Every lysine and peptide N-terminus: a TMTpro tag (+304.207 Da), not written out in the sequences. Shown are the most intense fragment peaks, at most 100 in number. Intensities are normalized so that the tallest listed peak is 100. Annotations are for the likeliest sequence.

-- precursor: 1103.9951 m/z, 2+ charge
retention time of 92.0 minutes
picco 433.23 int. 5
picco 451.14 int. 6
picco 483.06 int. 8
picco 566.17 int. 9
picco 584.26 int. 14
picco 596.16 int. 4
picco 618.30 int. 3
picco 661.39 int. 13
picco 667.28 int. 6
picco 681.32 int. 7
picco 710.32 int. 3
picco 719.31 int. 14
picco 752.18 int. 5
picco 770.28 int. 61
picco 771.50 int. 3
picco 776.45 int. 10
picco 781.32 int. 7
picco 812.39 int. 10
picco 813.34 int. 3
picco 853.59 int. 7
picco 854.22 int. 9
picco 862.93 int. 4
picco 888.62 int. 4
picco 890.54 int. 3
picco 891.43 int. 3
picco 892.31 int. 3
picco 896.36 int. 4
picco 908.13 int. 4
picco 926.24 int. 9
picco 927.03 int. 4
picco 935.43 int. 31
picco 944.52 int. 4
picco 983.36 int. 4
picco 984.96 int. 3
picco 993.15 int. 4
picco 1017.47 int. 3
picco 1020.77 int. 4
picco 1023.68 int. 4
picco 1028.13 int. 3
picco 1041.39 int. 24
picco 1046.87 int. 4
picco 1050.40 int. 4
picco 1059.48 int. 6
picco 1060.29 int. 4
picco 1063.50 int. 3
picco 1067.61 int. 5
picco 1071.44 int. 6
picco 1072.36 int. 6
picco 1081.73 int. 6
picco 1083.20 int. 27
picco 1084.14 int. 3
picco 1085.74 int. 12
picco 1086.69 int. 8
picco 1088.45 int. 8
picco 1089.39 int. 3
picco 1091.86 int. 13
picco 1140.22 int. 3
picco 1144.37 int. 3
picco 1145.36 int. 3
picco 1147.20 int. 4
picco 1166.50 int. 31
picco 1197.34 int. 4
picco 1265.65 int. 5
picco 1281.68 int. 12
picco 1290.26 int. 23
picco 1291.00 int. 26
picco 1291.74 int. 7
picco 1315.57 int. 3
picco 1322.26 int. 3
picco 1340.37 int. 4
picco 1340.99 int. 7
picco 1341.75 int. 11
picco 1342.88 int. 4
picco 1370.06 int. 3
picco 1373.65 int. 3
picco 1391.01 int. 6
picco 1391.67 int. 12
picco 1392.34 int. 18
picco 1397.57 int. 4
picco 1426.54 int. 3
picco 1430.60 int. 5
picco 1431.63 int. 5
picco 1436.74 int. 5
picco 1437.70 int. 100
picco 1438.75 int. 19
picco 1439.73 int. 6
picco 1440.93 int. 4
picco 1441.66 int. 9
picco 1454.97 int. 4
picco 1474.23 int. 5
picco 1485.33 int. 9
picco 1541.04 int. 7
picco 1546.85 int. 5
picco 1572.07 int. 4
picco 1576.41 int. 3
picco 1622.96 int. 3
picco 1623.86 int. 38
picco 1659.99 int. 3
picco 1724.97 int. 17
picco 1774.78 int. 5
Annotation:
y4 483.06
y5 584.26
y6 770.28
y8 926.24
y9 1041.39
y13 1426.54
y16 1774.78
b1 433.23
b3 667.28
b4 781.32
b5 896.36
b7 1067.61
b8 1166.50
b9 1281.68
b11 1437.70
b12 1623.86
b13 1724.97
y5-H2O 566.17
b7-NH3 1050.40
b11 13C 1438.75
First choice: QYANDNGVDGVWTYDDA - very high
Molecular formula: C90[13C]7H136N22[15N]2O35; Calculated mass: 2205.9775 Da; Precursor error: -0.9 ppm; Backbone bonds with an ion: 10 of 16; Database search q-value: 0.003; Source protein: Immunoglobulin G-binding protein G (spg, P06654); Species: Streptococcus sp.; Neutral mass: 2205.976 Da; Cleavage: one end was not made by the enzyme; Order not shown by the fragments: Y2-A3, N6-G7, G10-V11, Y14-A17

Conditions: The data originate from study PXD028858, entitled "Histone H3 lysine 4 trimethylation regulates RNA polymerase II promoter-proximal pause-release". Organism: Mus musculus. Sample details: strain: E14 embryonic stem cells, DPY30-mAID; material: cells; extract: immunoprecipitate; mixed conditions: vehicle (DMSO) 0 h and auxin 8 h; anti-RNA polymerase II and IgG control pull-downs. For digestion, trypsin was used. Note that the data were acquired on Orbitrap Fusion Lumos with CID fragmentation. Fragment m/z values are accurate only to about 0.5.